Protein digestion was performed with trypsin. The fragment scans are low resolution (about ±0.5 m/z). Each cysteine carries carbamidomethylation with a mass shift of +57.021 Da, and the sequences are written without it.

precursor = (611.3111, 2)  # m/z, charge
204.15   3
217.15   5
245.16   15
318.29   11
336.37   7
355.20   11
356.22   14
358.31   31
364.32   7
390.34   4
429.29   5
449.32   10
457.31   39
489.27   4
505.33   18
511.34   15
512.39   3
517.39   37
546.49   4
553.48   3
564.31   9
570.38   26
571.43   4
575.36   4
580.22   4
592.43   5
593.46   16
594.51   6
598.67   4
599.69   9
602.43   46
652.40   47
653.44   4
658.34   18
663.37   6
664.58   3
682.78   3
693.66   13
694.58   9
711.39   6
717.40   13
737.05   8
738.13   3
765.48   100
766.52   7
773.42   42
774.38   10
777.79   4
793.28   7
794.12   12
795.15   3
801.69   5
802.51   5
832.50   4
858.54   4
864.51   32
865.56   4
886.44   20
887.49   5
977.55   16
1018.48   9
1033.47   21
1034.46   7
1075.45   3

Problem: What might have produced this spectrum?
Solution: DELVLFDWGK - near certain, 99%

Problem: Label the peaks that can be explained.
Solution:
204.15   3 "y2"
217.15   5 "a2"
245.16   15 "b2"
318.29   11 "?"
336.37   7 "?"
355.20   11 "?"
356.22   14 "?"
358.31   31 "b3"
364.32   7 "?"
390.34   4 "y3"
429.29   5 "a4"
449.32   10 "?"
457.31   39 "b4"
489.27   4 "?"
505.33   18 "y4"
511.34   15 "?"
512.39   3 "?"
517.39   37 "?"
546.49   4 "?"
553.48   3 "?"
564.31   9 "?"
570.38   26 "b5"
571.43   4 "b5 iso1"
575.36   4 "?"
580.22   4 "?"
592.43   5 "?"
593.46   16 "?"
594.51   6 "?"
598.67   4 "?"
599.69   9 "?"
602.43   46 "parent-H2O²⁺"
652.40   47 "y5"
653.44   4 "y5 iso1"
658.34   18 "?"
663.37   6 "?"
664.58   3 "?"
682.78   3 "?"
693.66   13 "?"
694.58   9 "?"
711.39   6 "?"
717.40   13 "b6"
737.05   8 "?"
738.13   3 "?"
765.48   100 "y6"
766.52   7 "y6 iso1"
773.42   42 "?"
774.38   10 "?"
777.79   4 "?"
793.28   7 "?"
794.12   12 "?"
795.15   3 "?"
801.69   5 "?"
802.51   5 "?"
832.50   4 "b7"
858.54   4 "?"
864.51   32 "y7"
865.56   4 "y7 iso1"
886.44   20 "?"
887.49   5 "?"
977.55   16 "y8"
1018.48   9 "b8"
1033.47   21 "?"
1034.46   7 "?"
1075.45   3 "b9"

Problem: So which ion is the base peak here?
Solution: That's y6 at m/z 765.48, in other words the last 6 residues (LFDWGK), charge 1+.

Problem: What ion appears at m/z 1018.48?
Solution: The ion b8 accounts for m/z 1018.48: the first 8 residues (DELVLFDW), charge 1+.

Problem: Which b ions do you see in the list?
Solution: b2, b3, b4, b5, b6, b7, b8 and b9.

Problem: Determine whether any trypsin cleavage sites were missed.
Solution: It has none.